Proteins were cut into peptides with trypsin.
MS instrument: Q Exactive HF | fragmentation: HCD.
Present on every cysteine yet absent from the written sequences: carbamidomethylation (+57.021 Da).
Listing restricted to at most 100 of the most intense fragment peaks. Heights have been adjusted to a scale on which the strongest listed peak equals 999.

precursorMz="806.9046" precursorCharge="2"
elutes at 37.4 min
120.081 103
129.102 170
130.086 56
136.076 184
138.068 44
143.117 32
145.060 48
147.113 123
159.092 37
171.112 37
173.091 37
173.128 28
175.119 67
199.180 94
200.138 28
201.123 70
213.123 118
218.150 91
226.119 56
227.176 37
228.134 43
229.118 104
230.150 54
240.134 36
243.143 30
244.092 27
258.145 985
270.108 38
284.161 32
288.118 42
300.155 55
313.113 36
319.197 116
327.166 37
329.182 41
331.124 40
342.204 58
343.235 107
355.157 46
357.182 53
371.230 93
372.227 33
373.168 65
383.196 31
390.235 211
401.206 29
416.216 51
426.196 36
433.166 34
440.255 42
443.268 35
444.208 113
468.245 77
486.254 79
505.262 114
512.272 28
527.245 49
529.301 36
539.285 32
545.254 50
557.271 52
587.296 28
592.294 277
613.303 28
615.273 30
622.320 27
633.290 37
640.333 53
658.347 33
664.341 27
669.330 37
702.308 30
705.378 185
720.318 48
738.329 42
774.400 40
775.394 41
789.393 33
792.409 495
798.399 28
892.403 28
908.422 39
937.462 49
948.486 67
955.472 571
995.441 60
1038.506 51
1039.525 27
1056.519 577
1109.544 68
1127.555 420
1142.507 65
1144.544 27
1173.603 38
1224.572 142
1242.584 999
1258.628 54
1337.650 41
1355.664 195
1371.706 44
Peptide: SGLIDATYSLSDATAK (99%)
Modifications: none; Molecular formula: C69H113N17O27; Precursor mass error: -2.8 ppm; Precursor neutral mass: 1611.795 Da
Peak identities: 129.102 y1-H2O; 130.086 y1-NH3; 136.076 immonium Y; 143.117 int GL-CO; 145.060 b2; 147.113 y1; 171.112 int GL; 173.091 int AT; 199.180 int LI-CO; 200.138 y2-H2O; 201.123 y2-NH3; 218.150 y2; 227.176 int LI; 229.118 int ID; 230.150 a3; 240.134 b3-H2O; 258.145 b3; 270.108 int DAT-H2O; 288.118 int DAT; 300.155 int IDA; 319.197 y3; 342.204 int LID; 343.235 a4; 371.230 b4; 372.227 y4-H2O; 390.235 y4; 468.245 b5-H2O; 486.254 b5; 505.262 y5; 539.285 b6-H2O; 592.294 y6; 640.333 b7-H2O; 669.330 y13-H2O++; 705.378 y7; 774.400 y8-H2O; 792.409 y8; 798.399 p-NH3++; 937.462 y9-H2O; 955.472 y9; 1038.506 y10-H2O; 1056.519 y10; 1109.544 y11-H2O; 1127.555 y11; 1224.572 y12-H2O; 1242.584 y12; 1337.650 y13-H2O; 1355.664 y13